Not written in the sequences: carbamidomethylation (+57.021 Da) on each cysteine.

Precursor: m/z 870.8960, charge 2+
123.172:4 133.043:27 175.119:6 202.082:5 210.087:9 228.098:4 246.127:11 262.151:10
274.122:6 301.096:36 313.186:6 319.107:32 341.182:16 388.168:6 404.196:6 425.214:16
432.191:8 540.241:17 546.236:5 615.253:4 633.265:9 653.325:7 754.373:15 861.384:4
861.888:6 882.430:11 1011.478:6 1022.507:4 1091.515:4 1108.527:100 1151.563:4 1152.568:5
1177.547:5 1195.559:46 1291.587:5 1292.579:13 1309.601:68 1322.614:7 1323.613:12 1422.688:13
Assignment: ASCINSPEQTIDYSR
How sure: very strong
Formula: C71H113N21O28S; Matched intensity: 86%; Bond coverage: 12 of 14; Measured neutral mass: 1739.777 Da
Peak assignments: 175.119 [y1]; 262.151 [y2]; 425.214 [y3]; 540.241 [y4]; 653.325 [y5]; 754.373 [y6]; 882.430 [y7]; 1011.478 [y8]; 1108.527 [y9]; 1195.559 [y10]; 1309.601 [y11]; 1422.688 [y12]; 319.107 [b3]; 432.191 [b4]; 546.236 [b5]; 633.265 [b6]; 1177.547 [y10-H2O]; 1291.587 [y11-H2O]; 1292.579 [y11-NH3]; 301.096 [b3-H2O]; 615.253 [b6-H2O]; 404.196 [a4]; 861.888 [precursor-H2O++]; 202.082 [int NS]; 246.127 [int CI-CO]; 274.122 [int CI]; 388.168 [int CIN]; 133.043 [imm(C(cam))]

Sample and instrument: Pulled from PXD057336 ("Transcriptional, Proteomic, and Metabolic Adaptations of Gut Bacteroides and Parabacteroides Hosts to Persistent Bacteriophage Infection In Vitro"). The peptides result from digestion with trypsin. The spectra come from Orbitrap Exploris 480, and fragmentation was by HCD.